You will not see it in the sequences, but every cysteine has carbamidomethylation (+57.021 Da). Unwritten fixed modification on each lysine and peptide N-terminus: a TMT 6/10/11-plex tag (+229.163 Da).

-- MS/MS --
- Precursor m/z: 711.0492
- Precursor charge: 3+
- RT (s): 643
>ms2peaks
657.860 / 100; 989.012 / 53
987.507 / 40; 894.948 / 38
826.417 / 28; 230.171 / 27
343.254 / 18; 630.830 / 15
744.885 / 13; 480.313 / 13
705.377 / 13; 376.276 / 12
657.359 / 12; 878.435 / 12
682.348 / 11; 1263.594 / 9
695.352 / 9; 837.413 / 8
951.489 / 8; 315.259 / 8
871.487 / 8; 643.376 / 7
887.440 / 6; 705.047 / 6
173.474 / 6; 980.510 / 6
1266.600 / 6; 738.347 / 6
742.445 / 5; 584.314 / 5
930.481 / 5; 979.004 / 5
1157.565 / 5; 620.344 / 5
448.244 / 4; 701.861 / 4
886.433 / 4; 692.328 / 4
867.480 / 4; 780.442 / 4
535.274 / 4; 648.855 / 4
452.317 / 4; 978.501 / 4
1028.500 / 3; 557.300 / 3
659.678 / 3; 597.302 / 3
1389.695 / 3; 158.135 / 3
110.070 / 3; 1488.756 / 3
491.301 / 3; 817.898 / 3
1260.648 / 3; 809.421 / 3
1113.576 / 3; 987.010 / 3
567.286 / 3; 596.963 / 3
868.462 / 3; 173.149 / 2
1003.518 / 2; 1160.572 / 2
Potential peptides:
- LHYVEGGQAGNREDK (prob. 99%)
Monoisotopic mass: 2130.1224 Da | Precursor neutral mass: 2130.126 Da | Stretches of unproven order: G6-Q8, A9-R12
Fragment matches:
  110.070 H immonium
  230.171 intact tag
  315.259 a1
  343.254 b1
  376.276 y1
  452.317 a2
  480.313 b2
  491.301 y2
  557.300 b8^2+
  596.963 y14^3+
  597.302 y14^3+ iso1
  620.344 y3
  630.830 y10^2+
  643.376 b3
  695.352 y11^2+
  705.047 precursor-H2O^3+
  705.377 precursor-NH3^3+
  742.445 b4
  744.885 y12^2+
  817.898 y13-NH3^2+
  826.417 y13^2+
  871.487 b5
  878.435 b14^2+
  886.433 y14-NH3^2+
  894.948 y14^2+
  930.481 y6-NH3
  1260.648 y10
  1389.695 y11
  1488.756 y12
Looks chimeric with: YCANVPPGSAR, 2+, precursor 710.86. Ions: y6 584.314, b4 738.347, b5 837.413, y9 868.462, y10 1028.500

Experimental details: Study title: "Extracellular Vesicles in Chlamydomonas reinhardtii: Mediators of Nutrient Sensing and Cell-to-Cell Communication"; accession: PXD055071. Source species: Chlamydomonas reinhardtii. Sample conditions: material: extracellular vesicles from culture medium. Cleaved with trypsin. The instrument was Orbitrap Fusion, and the fragmentation method was HCD.